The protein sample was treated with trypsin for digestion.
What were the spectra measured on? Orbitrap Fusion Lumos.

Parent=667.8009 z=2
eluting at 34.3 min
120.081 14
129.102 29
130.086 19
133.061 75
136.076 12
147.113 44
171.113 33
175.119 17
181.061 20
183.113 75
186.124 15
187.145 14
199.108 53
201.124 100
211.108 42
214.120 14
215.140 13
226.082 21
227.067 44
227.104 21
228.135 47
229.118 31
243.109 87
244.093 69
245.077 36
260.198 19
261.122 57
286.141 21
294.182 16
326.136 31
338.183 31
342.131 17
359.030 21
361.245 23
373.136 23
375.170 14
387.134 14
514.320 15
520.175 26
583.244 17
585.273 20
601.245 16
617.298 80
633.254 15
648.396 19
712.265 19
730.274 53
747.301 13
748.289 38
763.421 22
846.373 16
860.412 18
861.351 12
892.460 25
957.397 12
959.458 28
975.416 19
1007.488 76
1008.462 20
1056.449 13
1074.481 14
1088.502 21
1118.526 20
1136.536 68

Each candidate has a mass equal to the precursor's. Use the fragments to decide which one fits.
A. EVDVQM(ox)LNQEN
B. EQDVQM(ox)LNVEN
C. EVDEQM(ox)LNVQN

EVDEQM(ox)LNVQN, labeled C. Count of matched b and y ions: 3 for A, 3 for B and 8 for C.

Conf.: secure
Peak annotations: 201.124 a2+, 243.109 y2-H2O+, 133.061 y1+, 244.093 y2-NH3+, 261.122 y2+, 730.274 b6-H2O+, 211.108 b2-H2O+, 748.289 b6+, 229.118 b2+, 326.136 b3-H2O+, 520.175 int. DEQM(ox), 373.136 int. DEQ, 975.416 b8+, 583.244 b5-H2O+, 601.245 b5+, 375.170 int. M(ox)LN, 1074.481 b9+, 1056.449 b9-H2O+, 957.397 b8-H2O+, 861.351 b7+